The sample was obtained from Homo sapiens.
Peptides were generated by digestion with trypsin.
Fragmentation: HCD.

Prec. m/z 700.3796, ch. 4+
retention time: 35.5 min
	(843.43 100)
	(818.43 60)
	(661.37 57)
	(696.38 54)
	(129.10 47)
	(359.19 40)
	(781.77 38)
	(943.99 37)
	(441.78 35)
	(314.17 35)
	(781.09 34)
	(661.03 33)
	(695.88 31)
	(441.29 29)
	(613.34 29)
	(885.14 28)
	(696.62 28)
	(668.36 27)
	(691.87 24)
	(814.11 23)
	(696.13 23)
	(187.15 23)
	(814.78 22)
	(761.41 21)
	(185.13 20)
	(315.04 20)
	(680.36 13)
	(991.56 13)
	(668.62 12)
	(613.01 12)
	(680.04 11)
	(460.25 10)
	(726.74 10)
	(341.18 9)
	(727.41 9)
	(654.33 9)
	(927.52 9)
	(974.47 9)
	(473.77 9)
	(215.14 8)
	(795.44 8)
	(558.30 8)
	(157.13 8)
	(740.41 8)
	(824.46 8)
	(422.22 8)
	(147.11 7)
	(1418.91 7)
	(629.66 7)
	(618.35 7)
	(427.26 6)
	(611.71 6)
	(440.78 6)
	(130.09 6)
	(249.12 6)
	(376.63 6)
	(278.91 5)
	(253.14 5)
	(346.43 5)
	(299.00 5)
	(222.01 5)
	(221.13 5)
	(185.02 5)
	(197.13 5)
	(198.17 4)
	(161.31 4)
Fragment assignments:
147.11: y1+ +K
359.19: y3+ +PD
460.25: y4+ +T
761.41: y7+ +TTV
818.43: y8+ +G
473.77: y9++ +K
613.01: y17+++
726.74: y20+++ +LVE
781.09: y21+++ +Y
668.36: y24++++ +SNK
661.03: b18+++
680.04: b19+++ +G
814.11: b23+++
129.10: y1-H2O+
130.09: y1-NH3+
341.18: y3-H2O+
695.88: parent-H2O++++
696.13: parent-NH3++++
661.37: b18+++ isotope
668.62: y24++++ isotope
696.38: parent-NH3++++ isotope
Suggested sequence: GASNKYLVEFRAGKMSLKGTTVTPDK
Probability: 0.90
PTMs: none
Precursor error: +3.4 ppm
Cleavages seen: 10 of 25
Taxon: Homo sapiens